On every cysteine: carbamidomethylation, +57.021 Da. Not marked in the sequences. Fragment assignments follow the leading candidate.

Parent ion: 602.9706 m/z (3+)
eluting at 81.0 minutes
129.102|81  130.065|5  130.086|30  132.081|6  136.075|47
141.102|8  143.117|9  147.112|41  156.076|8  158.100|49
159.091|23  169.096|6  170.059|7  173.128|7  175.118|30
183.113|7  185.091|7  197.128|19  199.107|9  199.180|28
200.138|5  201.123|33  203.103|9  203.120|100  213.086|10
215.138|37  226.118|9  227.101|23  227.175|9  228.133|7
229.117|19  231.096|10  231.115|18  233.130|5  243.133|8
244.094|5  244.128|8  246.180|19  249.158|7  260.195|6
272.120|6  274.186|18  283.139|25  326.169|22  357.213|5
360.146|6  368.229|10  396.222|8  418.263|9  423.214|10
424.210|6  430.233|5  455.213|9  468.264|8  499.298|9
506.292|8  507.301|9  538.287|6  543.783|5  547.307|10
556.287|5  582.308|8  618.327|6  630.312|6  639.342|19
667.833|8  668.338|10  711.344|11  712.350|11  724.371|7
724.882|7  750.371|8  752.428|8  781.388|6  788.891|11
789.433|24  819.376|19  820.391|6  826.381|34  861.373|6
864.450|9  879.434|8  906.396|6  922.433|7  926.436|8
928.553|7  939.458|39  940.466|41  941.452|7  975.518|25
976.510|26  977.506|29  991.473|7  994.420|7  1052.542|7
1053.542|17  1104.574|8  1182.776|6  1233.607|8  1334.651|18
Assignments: y1 +K = 147.112; y2 +V = 246.180; y4 +TA = 418.263; y5 +E = 547.307; y7 +NK = 789.433; y8 +W = 975.518; y9 +E = 1104.574; y10 +E = 1233.607; y11 +T = 1334.651; y11++ = 667.833; y12++ +L = 724.371; y13++ +E = 788.891; b2 +MV = 231.115; y1-H2O = 129.102; y1-NH3 = 130.086; y4-NH3++ = 201.123; y9-H2O++ = 543.783; a2 = 203.120; imm. W = 159.091; y11++ M+1 = 668.338
Top candidate: MVELTEEWNKETAVK
ID confidence: 99%
Competing matches: none found
Chemical formula: C79H127N19O27S; Monoisotopic mass: 1805.8870 Da; Matched intensity: 33%; Bonds covered: 11 of 14; Protein: Small ribosomal subunit protein mS26 (MEDL_19207, A0A8S3R9F0); Protein positions: 105-119; Observed mass: 1805.890 Da; Residues the ladder does not order: M1-V2, N9-K10, T12-A13
Likely co-fragmented peptide: DLKPANILLDENGHVR/3 at m/z 602.00, with y1 = 175.118; b2 = 229.117; y2 = 274.186; b3 = 357.213; y4 = 468.264; y5 = 582.308; b6 = 639.342; y6 = 711.344; b7 = 752.428; y7 = 826.381; y8 = 939.458; y9 = 1052.542

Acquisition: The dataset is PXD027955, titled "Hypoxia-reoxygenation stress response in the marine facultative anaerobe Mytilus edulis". The sample was obtained from Mytilus edulis. Proteolytic enzyme: trypsin. Analysis was carried out on Q Exactive.